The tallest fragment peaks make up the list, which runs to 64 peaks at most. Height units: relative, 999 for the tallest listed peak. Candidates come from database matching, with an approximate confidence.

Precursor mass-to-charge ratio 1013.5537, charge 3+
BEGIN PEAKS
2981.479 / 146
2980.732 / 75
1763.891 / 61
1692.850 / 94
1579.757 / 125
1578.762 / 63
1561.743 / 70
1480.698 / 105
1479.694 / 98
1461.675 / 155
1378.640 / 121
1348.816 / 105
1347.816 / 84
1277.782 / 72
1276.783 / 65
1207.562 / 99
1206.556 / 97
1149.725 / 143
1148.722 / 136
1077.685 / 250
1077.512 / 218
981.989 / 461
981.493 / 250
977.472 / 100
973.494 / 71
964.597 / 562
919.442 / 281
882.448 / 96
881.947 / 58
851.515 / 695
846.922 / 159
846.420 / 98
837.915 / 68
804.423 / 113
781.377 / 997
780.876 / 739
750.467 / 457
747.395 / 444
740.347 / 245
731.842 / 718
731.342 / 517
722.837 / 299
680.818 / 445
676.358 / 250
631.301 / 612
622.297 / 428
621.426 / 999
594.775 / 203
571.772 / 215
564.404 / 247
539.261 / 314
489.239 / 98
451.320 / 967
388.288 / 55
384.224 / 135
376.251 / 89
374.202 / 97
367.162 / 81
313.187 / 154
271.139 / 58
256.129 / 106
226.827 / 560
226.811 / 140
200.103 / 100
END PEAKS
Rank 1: (+304.21)-ANDAAGDGTT(+27.99)TATVLAQAIITEGLK(+304.21) (likely, 80%); or (+304.21)-ANDAAGDGTTT(+27.99)ATVLAQAIITEGLK(+304.21) (unlikely, 10%)
The site of the modification is ambiguous.
Observed mass: 3037.639 Da
Labelled peaks, assuming the first:
* 200.103 = int. AAG
* 271.139 = int. AQA
* 313.187 = int. LAQ
* 376.251 = b1
* 384.224 = int. LAQA
* 451.320 = y1
* 564.404 = y2
* 621.426 = y3
* 676.358 = b4
* 747.395 = b5
* 750.467 = y4
* 804.423 = b6
* 851.515 = y5
* 919.442 = b7
* 964.597 = y6
* 1077.512 = b9
* 1077.685 = y7
* 1148.722 = y8
* 1149.725 = y8 isotope
* 1206.556 = b10
* 1207.562 = b10 isotope
* 1276.783 = y9
* 1277.782 = y9 isotope
* 1347.816 = y10
* 1348.816 = y10 isotope
* 1378.640 = b12
* 1461.675 = b13-H2O
* 1479.694 = b13
* 1480.698 = b13 isotope
* 1561.743 = b14-NH3
* 1578.762 = b14

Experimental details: enzyme=trypsin. The instrument was Orbitrap Fusion Lumos.